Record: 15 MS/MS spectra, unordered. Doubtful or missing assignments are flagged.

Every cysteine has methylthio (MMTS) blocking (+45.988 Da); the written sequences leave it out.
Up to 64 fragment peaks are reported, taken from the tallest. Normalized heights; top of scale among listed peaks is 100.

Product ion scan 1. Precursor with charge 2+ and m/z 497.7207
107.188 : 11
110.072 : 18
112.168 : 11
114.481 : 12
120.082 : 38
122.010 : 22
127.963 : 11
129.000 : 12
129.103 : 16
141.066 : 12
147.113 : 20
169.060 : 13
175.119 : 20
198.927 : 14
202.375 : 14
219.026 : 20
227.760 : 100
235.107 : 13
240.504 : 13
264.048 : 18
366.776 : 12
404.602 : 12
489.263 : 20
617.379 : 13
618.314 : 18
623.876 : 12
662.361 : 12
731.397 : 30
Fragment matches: a1 at 122.01, y1-H2O at 129.10, y1 at 147.11, b2 at 264.05, y4 at 489.26, y5 at 618.31, y6 at 731.40
Interpretation: CNLEDQVK
Confidence in the match: 85%
Close rivals: other (prob. 15%)

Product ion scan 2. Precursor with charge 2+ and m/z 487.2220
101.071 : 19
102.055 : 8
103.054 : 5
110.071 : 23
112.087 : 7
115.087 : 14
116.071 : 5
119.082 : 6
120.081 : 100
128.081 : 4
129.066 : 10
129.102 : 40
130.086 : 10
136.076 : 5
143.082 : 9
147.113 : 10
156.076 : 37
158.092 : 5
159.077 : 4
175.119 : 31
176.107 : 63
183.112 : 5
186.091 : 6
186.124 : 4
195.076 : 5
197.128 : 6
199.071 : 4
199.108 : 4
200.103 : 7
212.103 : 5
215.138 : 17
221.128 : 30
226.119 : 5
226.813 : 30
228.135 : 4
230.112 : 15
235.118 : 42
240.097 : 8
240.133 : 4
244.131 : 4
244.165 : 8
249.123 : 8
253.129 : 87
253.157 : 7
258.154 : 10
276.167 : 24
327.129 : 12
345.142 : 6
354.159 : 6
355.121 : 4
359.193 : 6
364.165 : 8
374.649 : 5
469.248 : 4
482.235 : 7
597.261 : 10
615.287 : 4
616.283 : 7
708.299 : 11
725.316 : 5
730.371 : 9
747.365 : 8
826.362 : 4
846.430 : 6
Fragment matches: nothing assigned
Interpretation: unassigned

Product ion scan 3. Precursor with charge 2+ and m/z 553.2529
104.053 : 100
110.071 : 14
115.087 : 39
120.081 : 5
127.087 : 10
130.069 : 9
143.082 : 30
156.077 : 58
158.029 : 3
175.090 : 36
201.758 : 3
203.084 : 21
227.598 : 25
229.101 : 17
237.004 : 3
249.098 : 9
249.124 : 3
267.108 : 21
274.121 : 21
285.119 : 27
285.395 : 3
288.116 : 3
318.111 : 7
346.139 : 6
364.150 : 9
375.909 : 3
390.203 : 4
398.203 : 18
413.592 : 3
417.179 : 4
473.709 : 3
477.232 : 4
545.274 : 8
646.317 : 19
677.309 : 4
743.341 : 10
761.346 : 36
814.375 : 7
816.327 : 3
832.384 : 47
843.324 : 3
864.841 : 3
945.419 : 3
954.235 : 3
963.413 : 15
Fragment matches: nothing assigned
Interpretation: no reliable match

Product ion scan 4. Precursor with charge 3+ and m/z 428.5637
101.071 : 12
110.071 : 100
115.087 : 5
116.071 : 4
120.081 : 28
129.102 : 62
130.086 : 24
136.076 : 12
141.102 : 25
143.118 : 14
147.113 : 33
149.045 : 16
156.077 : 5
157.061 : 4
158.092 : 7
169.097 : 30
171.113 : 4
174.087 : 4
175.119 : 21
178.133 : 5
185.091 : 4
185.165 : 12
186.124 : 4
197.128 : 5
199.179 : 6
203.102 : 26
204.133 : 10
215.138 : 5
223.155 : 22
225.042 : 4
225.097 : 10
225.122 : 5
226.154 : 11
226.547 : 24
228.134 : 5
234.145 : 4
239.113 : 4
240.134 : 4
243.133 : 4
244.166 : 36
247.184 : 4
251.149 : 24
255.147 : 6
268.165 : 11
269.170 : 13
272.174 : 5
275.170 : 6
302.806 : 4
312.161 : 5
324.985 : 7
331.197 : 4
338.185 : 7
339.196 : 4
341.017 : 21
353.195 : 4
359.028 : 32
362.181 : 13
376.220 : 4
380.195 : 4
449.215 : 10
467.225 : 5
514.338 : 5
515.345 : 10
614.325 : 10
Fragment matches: nothing assigned
Interpretation: unknown

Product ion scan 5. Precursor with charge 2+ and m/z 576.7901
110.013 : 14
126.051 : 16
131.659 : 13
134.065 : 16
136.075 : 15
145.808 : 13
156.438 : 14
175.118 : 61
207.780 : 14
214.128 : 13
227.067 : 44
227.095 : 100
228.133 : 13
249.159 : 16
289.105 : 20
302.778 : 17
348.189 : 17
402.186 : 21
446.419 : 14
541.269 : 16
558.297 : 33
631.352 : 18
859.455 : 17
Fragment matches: nothing assigned
Interpretation: unassigned

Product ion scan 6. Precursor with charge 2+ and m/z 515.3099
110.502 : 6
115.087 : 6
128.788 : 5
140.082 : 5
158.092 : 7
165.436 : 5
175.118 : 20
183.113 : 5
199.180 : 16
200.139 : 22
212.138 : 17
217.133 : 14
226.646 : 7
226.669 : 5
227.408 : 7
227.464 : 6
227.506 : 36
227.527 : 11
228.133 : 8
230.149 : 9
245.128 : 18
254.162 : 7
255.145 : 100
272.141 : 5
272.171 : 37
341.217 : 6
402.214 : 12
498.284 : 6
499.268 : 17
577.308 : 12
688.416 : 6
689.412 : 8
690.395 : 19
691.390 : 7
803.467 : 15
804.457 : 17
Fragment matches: nothing assigned
Interpretation: unassigned

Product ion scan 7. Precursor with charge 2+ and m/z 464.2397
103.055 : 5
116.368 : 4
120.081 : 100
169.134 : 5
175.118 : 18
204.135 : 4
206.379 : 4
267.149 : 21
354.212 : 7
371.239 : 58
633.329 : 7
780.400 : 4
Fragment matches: immonium F at 120.08, y1 at 175.12, a2 at 267.15, y3-NH3 at 354.21, y3 at 371.24, y5 at 633.33, y6 at 780.40
Interpretation: FFFDPVR
Confidence in the match: 85%
Close rivals: other (prob. 15%)

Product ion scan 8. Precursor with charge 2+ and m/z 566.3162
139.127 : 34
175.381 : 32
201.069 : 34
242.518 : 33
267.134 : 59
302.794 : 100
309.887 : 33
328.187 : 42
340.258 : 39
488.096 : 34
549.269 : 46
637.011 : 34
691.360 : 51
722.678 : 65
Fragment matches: b3 at 328.19, y6 at 691.36
Interpretation: VDLILENTSK
Confidence in the match: 60%
Close rivals: other (prob. 40%)

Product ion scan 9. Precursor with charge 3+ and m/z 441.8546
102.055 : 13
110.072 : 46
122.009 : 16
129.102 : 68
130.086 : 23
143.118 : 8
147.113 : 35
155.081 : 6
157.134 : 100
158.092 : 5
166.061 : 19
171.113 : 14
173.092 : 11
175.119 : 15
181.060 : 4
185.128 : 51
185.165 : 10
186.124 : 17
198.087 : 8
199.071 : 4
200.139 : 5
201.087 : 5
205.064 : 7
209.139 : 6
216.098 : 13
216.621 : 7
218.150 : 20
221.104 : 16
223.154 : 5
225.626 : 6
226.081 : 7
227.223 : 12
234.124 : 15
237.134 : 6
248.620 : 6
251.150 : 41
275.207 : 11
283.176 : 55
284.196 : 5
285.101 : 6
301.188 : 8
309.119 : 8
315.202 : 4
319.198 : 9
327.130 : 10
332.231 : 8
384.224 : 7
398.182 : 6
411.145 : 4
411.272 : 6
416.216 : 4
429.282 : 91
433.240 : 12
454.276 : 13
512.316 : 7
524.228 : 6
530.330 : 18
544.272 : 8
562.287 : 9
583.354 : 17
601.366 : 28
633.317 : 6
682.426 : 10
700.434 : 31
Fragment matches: immonium E at 102.06, immonium H at 110.07, y1-H2O at 129.10, y1-NH3 at 130.09, y1 at 147.11, y2-H2O at 200.14, y2 at 218.15, a2 at 223.15, b2 at 251.15, y3-H2O at 301.19, y3 at 319.20, b3 at 398.18, y4-NH3 at 416.22, y4 at 433.24, b5-H2O at 524.23, y5-H2O at 544.27, y5 at 562.29, y6 at 633.32
Interpretation: IHM[Oxidation]GSCAENTAK
Confidence in the match: 99%
Close rivals: -

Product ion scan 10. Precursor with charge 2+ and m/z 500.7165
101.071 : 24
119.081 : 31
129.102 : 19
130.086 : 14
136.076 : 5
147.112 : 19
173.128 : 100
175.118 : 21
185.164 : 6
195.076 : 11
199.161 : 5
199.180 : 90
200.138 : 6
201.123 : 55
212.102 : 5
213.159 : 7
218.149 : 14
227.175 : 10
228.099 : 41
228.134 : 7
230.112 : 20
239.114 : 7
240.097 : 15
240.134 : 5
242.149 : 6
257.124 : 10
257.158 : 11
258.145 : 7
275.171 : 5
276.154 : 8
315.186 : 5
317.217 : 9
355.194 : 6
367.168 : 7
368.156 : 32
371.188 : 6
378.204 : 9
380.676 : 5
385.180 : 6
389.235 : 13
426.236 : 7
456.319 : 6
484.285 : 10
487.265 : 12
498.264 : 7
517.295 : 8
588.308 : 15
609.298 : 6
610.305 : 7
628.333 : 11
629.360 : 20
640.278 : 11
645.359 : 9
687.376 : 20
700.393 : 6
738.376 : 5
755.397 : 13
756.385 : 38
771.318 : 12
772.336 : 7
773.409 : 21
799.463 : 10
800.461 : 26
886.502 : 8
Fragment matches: immonium Q at 101.07, y1-H2O at 129.10, y1-NH3 at 130.09, y1 at 147.11, y2-H2O at 200.14, y2-NH3 at 201.12, b2-H2O at 212.10, y2 at 218.15, b2 at 230.11, y3 at 317.22, y6 at 640.28, y7 at 771.32
Interpretation: TQMSSCVAK
Confidence in the match: 99%
Close rivals: -

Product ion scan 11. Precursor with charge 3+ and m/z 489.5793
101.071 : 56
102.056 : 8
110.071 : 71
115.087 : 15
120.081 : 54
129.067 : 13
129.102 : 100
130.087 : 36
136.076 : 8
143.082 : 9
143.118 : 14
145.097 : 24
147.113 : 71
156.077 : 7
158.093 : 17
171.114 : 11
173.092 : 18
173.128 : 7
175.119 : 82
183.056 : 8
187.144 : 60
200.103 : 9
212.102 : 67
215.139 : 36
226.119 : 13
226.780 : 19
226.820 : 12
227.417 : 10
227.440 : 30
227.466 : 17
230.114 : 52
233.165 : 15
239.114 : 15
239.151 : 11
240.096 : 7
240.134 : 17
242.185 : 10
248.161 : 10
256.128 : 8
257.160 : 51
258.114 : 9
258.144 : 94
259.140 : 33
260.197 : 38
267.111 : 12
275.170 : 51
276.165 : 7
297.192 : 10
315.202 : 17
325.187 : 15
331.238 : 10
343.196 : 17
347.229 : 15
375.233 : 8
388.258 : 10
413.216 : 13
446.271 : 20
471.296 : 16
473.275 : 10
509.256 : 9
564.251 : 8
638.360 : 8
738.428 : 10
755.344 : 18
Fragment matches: nothing assigned
Interpretation: none found

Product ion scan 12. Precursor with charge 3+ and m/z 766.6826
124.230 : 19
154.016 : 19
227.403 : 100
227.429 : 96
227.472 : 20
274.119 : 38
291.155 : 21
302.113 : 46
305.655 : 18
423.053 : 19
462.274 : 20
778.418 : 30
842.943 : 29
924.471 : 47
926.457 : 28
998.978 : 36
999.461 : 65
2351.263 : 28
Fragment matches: a2 at 274.12, b2 at 302.11, y14++ at 778.42, y15++ at 842.94, y16++ at 924.47, y17++ at 998.98
Interpretation: DWCYEATYSQLAHPIQQAK
Confidence in the match: 60%
Close rivals: other (prob. 40%)

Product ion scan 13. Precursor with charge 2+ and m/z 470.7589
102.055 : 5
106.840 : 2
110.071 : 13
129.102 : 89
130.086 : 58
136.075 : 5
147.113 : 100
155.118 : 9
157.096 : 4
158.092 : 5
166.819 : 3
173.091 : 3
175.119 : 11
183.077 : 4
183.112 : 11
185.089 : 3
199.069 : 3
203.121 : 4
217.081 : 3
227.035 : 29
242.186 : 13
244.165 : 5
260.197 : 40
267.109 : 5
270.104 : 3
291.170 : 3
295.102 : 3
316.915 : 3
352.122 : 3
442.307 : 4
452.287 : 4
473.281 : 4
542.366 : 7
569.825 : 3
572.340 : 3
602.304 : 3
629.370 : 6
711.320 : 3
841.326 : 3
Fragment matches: nothing assigned
Interpretation: not identified

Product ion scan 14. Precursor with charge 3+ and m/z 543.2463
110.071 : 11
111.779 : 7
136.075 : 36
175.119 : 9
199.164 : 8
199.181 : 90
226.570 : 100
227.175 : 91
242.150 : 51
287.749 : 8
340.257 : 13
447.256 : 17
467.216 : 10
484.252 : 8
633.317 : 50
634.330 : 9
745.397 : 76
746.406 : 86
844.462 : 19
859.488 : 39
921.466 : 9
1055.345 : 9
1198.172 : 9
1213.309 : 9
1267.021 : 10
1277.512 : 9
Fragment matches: nothing assigned
Interpretation: none found

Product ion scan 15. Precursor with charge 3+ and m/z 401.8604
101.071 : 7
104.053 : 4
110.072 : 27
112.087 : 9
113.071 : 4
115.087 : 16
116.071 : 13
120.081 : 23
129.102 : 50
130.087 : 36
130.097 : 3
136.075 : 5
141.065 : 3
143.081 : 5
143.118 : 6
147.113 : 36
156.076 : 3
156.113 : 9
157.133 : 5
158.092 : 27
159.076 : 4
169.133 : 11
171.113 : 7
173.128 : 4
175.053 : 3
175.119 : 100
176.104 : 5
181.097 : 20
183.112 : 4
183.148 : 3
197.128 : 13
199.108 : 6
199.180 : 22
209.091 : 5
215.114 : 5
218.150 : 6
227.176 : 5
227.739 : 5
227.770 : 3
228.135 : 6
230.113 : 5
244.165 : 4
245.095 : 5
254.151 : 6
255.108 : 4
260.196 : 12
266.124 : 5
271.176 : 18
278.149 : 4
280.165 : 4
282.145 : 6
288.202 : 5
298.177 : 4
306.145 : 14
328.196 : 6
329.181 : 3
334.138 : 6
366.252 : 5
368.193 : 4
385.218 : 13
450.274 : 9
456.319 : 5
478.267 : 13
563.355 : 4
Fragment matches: nothing assigned
Interpretation: none found

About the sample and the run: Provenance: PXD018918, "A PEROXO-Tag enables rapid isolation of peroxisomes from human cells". The sample derives from Homo sapiens. The study introduces a peroxisome-targeted 3XHA epitope tag (PEROXO-Tag) and an anti-HA immunoprecipitation workflow for rapid isolation of peroxisomes from HEK293T cells, characterised by proteomics. Experimental condition: strain: HEK293T; material: whole-cell lysate; extract: none (whole-cell digest); pool: Control-PEROXO and HA-PEROXO cells combined, high pH fractionated. Protein cleavage by trypsin. The instrument was Q Exactive HF-X.